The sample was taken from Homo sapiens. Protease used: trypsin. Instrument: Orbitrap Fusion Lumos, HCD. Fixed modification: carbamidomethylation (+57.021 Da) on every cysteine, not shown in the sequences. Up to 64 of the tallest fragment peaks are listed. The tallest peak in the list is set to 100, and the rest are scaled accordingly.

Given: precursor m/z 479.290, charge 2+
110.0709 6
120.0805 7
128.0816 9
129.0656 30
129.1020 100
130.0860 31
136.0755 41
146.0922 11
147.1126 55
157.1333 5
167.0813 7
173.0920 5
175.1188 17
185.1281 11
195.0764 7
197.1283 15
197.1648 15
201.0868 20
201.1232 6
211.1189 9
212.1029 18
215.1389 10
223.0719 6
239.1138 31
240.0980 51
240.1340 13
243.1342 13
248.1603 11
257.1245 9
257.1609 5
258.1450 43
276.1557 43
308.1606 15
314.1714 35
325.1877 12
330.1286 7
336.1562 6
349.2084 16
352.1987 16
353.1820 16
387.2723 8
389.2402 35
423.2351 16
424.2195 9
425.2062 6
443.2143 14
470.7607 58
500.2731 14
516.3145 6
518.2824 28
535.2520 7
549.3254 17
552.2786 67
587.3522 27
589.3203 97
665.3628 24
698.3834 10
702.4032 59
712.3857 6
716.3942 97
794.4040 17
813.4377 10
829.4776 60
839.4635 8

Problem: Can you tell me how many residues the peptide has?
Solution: Residue count: 8.

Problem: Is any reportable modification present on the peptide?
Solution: The answer is no.

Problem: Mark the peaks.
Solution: {"y(1)": 175.1188, "y(3)": 387.2723, "y(4)": 516.3145, "y(5)": 587.3522, "y(6)": 716.3942, "y(7)": 829.4776, "y(2)-NH3": 257.1609, "y(6)-H2O": 698.3834}

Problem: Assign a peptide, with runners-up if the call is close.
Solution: KIEAEIVR
Reliability: 99%